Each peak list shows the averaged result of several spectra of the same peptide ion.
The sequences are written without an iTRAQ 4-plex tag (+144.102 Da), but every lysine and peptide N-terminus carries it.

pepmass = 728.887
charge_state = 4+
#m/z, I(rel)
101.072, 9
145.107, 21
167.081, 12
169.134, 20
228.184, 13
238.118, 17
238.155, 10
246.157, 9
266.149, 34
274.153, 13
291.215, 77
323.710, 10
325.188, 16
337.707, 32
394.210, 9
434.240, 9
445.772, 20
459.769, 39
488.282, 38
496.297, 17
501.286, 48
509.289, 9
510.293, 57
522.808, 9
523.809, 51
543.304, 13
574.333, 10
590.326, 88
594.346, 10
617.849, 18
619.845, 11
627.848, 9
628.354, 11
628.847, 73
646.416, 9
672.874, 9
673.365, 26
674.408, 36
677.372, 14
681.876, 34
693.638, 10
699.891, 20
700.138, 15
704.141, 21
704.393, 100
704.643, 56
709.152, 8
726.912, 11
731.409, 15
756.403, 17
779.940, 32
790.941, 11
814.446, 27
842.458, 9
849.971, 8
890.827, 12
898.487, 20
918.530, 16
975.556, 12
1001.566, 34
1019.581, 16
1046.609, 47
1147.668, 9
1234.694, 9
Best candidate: EQKPFTPAS[+79.9663]PVQSTPSKPSDK (confidence 0.99)
Calculated monoisotopic mass: 2911.5180 Da
Bonds covered: 12 of 20
Peaks accounted for:
291.215  y1+
590.326  y4+
1046.609  y7+
523.809  y7++
1147.668  y8+
574.333  y8++
1234.694  y9+
617.849  y9++
681.876  y10++
731.409  y11++
779.940  y12++
274.153  b1+
674.408  b3+
337.707  b3++
918.530  b5+
459.769  b5++
1019.581  b6+
510.293  b6++
672.874  y10-H2O++
673.365  y10-NH3++
814.446  y13-H3PO4++
849.971  y14-H3PO4++
898.487  y15-H3PO4++
1001.566  b6-H2O+
501.286  b6-H2O++
628.847  b9-H3PO4++
677.372  b10-H3PO4++
726.912  b11-H3PO4++
790.941  b12-H3PO4++
246.157  a1+
646.416  a3+
704.393  p-H3PO4++++
325.188  PVQ internal
756.403  PSKPSD internal
101.072  immonium Q
145.107  cleaved tag
704.643  p-H3PO4++++ 13C

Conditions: The material is from Mus musculus. How were the ions fragmented? By HCD.